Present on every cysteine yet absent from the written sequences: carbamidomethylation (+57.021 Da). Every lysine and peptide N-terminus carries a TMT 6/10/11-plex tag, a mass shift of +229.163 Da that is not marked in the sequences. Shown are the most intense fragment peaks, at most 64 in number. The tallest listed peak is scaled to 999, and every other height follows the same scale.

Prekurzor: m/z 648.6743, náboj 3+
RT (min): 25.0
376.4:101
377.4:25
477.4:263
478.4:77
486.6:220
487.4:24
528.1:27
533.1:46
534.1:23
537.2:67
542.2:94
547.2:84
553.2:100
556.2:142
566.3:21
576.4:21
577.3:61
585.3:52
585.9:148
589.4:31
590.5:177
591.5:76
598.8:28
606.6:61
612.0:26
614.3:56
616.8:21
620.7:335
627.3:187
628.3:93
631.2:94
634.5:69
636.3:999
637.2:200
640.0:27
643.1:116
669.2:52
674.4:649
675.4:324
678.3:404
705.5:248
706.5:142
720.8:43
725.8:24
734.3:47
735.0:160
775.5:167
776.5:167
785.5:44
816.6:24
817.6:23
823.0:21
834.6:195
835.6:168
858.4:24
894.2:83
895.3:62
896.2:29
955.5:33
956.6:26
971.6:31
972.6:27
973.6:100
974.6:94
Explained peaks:
y1: 376.4
y2: 477.4
y3: 590.5
y4: 705.5
y5: 834.6
y6: 971.6
y9^2: 636.3
b5: 674.4
b6: 775.5
b8: 973.6
b9^2: 556.2
b10^2: 620.7
b11^2: 678.3
y5-H2O: 816.6
b8-H2O: 955.5
precursor-H2O^3: 643.1
y1 isotope: 377.4
y3 isotope: 591.5
b5 isotope: 675.4
y4 isotope: 706.5
Call: ASNGDTPTHEDLTK, near certain, 99%
Molecular formula: C76[13C]8H136N20[15N]2O30 | Calculated monoisotopic mass: 1943.0002 Da | Matched intensity: 60% | Bond coverage: 8 of 13 | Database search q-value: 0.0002 | Source protein: Protein 4.1 (EPB41, P11171) | Neutral mass: 1943.001 Da

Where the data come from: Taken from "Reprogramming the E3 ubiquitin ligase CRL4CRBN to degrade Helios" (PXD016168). The origin of the sample is Homo sapiens. Experimental condition: run type: fraction series; strain: Jurkat; material: cells; health: T-cell acute lymphoblastic leukemia cell line; time: 4 hours; tmt channels: vehicle (DMSO) x3, ALV1 1 µM, ALV2 1 µM; fraction: 18. The peptides result from digestion with trypsin. Mass spectrometer: Orbitrap Fusion Lumos. Fragmentation method: CID. MS2 resolution: low (0.5 m/z tolerance).